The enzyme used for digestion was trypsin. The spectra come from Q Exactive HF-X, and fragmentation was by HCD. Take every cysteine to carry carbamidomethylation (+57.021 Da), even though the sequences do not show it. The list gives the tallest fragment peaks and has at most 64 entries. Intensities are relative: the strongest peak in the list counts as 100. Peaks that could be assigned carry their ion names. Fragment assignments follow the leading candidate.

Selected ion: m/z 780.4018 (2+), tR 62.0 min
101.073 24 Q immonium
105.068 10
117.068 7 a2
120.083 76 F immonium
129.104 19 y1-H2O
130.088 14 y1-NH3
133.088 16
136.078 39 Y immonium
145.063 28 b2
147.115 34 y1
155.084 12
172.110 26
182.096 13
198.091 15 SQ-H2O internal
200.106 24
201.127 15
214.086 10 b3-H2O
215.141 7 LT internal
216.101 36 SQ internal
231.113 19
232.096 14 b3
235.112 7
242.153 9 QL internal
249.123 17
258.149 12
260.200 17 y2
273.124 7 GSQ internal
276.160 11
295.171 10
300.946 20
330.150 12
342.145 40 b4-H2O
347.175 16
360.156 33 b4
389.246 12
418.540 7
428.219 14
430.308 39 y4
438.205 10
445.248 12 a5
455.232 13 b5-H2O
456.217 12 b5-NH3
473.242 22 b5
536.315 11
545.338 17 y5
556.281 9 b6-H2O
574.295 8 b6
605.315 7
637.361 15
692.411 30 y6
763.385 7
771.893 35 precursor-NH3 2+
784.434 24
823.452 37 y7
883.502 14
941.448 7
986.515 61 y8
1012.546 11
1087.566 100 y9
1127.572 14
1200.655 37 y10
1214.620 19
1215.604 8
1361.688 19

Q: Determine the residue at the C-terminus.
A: Lysine, written K.

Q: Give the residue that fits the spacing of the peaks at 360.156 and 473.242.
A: Gap: 113.086 | Match: leucine or isoleucine (L/I) | Residue mass: 113.084

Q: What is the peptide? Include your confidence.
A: SGSQLTYMFDGLLK - high

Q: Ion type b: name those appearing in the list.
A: b2, b3, b4, b5 and b6.

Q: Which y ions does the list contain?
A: y1, y2, y4, y5, y6, y7, y8, y9 and y10.